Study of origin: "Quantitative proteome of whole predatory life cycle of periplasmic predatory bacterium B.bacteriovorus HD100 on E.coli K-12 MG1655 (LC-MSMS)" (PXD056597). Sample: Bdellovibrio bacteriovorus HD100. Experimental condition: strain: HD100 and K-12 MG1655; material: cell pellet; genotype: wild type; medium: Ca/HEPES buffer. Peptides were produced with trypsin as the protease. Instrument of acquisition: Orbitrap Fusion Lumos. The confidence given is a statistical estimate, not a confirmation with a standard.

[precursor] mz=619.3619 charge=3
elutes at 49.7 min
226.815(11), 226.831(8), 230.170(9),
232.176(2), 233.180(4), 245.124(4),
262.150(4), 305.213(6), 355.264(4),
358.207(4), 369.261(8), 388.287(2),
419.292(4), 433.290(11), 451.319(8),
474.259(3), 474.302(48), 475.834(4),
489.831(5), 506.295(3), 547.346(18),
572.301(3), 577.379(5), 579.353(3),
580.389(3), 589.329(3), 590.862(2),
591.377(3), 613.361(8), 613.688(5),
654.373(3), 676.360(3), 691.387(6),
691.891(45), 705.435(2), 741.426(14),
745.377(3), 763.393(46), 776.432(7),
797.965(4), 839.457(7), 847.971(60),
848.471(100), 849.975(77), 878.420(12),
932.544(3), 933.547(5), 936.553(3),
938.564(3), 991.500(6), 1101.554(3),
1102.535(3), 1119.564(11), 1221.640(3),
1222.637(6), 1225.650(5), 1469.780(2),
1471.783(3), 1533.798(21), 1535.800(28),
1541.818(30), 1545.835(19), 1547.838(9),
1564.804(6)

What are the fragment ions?
262.150: y2, 474.302: y4, 589.329: y5, 676.360: y6, 763.393: y7, 878.420: y8, 991.500: y9, 1119.564: y10, 369.261: b1++, 433.290: b2++, 489.831: b3++, 547.346: b4++, 590.862: b5++, 691.891: b7++, 741.426: b8++, 797.965: b9++, 245.124: y2-NH3, 358.207: y3-NH3, 572.301: y5-NH3, 745.377: y7-H2O, 1101.554: y10-H2O, 1102.535: y10-NH3, 613.361: precursor-H2O+++, 613.688: precursor-NH3+++, 305.213: cleaved tag

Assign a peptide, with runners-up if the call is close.
(tmtpro)-K(tmtpro)QIDSSDVLSR, probability 0.99